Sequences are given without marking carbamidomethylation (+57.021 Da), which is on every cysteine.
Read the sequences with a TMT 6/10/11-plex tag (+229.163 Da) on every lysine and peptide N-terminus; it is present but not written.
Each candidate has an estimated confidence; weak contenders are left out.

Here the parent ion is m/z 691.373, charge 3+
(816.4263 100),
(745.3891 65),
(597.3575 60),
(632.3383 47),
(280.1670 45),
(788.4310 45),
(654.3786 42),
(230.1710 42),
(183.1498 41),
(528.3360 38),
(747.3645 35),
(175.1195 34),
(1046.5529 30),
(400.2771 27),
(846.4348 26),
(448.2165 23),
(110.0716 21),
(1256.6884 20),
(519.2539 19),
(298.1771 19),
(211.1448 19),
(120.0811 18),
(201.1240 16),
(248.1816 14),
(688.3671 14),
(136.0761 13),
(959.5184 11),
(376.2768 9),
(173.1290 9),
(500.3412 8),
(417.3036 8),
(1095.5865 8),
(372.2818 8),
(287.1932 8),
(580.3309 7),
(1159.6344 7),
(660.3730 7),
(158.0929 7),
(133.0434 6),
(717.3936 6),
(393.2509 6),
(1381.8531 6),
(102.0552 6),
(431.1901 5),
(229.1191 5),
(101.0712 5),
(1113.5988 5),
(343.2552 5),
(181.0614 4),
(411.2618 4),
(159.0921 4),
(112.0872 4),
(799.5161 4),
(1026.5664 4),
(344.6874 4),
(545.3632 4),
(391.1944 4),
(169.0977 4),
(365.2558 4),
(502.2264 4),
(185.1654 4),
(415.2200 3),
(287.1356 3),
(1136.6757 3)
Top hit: GLQCGAPLSLVDLAGSER (prob. 99%)
Modifications: only the fixed ones | Calculated mass: 2071.0935 Da | Protein match: Kinesin-like protein KIFC1 (KIFC1, Q9BW19) | Location: 554-571 | Taxon: Homo sapiens
Fragment matches: 816.4263 -> b6, 745.3891 -> b5, 632.3383 -> y6, 280.1670 -> int(PLS-H2O), 788.4310 -> a6, 230.1710 -> tag ion, 183.1498 -> int(PL-CO), 528.3360 -> b3, 747.3645 -> y7, 175.1195 -> y1, 1046.5529 -> y10, 400.2771 -> b2, 846.4348 -> y8, 448.2165 -> y4, 1256.6884 -> y12, 519.2539 -> y5, 298.1771 -> int(PLS), 211.1448 -> int(PL), 201.1240 -> int(LS), 688.3671 -> b4, 959.5184 -> y9, 173.1290 -> int(LS-CO), 500.3412 -> a3, 1095.5865 -> b9-H2O, 372.2818 -> a2, 287.1932 -> b1, 1159.6344 -> y11, 660.3730 -> a4, 158.0929 -> y1-NH3, 133.0434 -> C(cam) immonium, 717.3936 -> a5, 102.0552 -> E immonium, 431.1901 -> y4-NH3, 229.1191 -> int(DL), 101.0712 -> Q immonium, 1113.5988 -> b9, 411.2618 -> int(PLSL), 112.0872 -> R-NH3 immonium, 1026.5664 -> b8, 391.1944 -> y3, 169.0977 -> int(AP), 502.2264 -> y5-NH3, 415.2200 -> int(SLVD), 287.1356 -> y2-NH3

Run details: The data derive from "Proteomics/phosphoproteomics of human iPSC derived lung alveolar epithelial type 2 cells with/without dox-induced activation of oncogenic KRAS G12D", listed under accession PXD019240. In terms of species, the sample is from Homo sapiens. Conditions of this sample: strain: iPSC line with NKX2-1 GFP and SFTPC tdTomato reporters; material: iPSC-derived alveolar epithelial type 2 cells; genotype: doxycycline-inducible KRAS G12D in AAVS1; extract: whole proteome; tmt mix: doxycycline vs vehicle. The digest was prepared with trypsin. MS/MS acquired on Q Exactive HF-X. Processing: isotope clusters collapsed and converted to charge 1; other peaks left as measured.